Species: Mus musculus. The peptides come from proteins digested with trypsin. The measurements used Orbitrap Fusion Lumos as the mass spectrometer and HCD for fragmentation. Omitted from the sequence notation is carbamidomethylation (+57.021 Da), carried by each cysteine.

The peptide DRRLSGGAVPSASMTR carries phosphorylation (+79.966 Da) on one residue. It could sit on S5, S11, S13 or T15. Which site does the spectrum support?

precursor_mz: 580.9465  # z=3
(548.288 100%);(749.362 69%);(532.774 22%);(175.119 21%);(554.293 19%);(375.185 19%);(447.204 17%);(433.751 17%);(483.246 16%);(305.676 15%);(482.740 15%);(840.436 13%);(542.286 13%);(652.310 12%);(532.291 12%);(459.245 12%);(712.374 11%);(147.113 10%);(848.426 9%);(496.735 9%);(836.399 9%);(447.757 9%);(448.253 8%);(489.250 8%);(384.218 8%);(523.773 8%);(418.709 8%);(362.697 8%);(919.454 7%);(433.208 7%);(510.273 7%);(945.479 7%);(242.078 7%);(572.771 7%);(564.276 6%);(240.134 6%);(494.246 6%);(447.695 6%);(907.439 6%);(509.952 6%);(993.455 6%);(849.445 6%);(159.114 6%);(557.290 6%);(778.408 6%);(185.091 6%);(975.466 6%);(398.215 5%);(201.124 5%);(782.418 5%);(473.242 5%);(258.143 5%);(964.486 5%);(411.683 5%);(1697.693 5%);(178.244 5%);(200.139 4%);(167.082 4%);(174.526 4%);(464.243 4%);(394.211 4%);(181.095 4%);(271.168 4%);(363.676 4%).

The site turns out to be S5: DRRLS(ph)GGAVPSASMTR. The observation of y7^2+ at 375.185, b8^2+ at 447.204 and y7 at 749.362 is consistent with S5 and inconsistent with S11. It is S5, and not S13, that fits y7^2+ at 375.185, b8^2+ at 447.204 and y7 at 749.362. Evidence: y7^2+ at 375.185, b8^2+ at 447.204 and y7 at 749.362. Fits S5. Does not fit T15.

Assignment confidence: high
Peak labels:
ion	m/z
int PS-H2O	167.082
y1	175.119
int PS	185.091
b4^2+	271.168
b5-H3PO4^2+	305.676
b7-H3PO4^2+	362.697
y7^2+	375.185
b8-H3PO4^2+	398.215
b7^2+	411.683
b8^2+	447.204
b9-H3PO4^2+	447.757
y4	494.246
b9^2+	496.735
precursor-H3PO4^3+	548.288
y6	652.310
y7	749.362
y8	848.426
y9	919.454